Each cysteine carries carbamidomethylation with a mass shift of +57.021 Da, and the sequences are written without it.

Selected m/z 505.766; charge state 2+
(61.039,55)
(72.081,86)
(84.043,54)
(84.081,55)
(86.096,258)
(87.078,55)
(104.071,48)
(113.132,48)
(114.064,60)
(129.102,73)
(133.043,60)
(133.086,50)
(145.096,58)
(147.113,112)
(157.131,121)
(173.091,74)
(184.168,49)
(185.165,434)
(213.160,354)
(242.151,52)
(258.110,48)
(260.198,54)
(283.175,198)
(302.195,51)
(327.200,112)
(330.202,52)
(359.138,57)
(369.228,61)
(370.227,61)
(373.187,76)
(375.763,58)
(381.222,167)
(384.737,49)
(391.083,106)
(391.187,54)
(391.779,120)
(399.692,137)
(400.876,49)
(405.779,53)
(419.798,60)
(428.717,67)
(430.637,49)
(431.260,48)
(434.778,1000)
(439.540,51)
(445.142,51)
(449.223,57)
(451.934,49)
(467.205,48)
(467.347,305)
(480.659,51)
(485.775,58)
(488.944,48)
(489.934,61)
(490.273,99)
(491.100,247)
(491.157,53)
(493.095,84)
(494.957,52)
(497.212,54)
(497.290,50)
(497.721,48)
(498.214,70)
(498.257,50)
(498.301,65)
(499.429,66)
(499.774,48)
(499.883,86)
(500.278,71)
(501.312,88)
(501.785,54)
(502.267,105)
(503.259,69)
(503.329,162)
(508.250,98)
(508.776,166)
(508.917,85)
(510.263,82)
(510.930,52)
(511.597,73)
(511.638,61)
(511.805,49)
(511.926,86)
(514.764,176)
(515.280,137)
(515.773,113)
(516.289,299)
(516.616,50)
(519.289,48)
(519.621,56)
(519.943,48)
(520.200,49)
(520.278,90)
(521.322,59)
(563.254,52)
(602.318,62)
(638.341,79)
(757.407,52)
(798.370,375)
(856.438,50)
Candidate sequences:
- LVCAWPHK [fairly confident]
Intensity explained: 23%
Cleavages seen: 5 of 7
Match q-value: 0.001
Precursor neutral mass: 1009.517 Da
Ion assignments: 185.165 a2+ | 798.370 y6+ | 213.160 b2+ | 86.096 imm L/I | 381.222 y3+ | 399.692 y6++ | 147.113 y1+ | 72.081 imm V | 638.341 y5+ | 373.187 b3+ | 129.102 y1-H2O+ | 133.043 imm C(cam) | 449.223 y7++ | 84.081 imm K-NH3

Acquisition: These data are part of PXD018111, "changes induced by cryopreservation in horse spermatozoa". Sampled organism(s): Equus caballus. Conditions of this sample: material: spermatozoa; method: UHPLC-Q-TOF MS/MS, positive mode. Proteolysis was carried out with trypsin. For these spectra the fragmentation method was CID.